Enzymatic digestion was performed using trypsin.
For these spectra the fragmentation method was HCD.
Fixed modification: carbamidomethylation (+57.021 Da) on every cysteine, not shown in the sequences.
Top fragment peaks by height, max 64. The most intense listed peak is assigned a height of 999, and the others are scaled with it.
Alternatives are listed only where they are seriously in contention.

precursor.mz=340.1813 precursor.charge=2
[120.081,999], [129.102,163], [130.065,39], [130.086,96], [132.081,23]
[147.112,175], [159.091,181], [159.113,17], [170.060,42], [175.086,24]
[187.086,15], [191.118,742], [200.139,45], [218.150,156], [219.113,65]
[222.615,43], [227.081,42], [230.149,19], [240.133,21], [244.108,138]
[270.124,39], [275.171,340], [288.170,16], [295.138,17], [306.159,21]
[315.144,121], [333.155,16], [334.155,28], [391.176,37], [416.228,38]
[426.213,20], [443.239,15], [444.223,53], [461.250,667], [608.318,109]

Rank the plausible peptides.
AFWGAK
Estimated probability: 99%

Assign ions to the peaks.
ion	m/z
F immonium	120.081
y1-H2O	129.102
y1-NH3	130.086
y1	147.112
W immonium	159.091
a2	191.118
y2-H2O	200.139
y2	218.150
b2	219.113
y4-NH3 2+	222.615
int. WG	244.108
y3	275.171
int. FW-CO	306.159
int. WGA	315.144
int. FW	334.155
int. FWG	391.176
y4-H2O	443.239
y4-NH3	444.223
y4	461.250
y5	608.318

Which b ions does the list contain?
b2.

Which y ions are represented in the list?
y1, y2, y3, y4 and y5.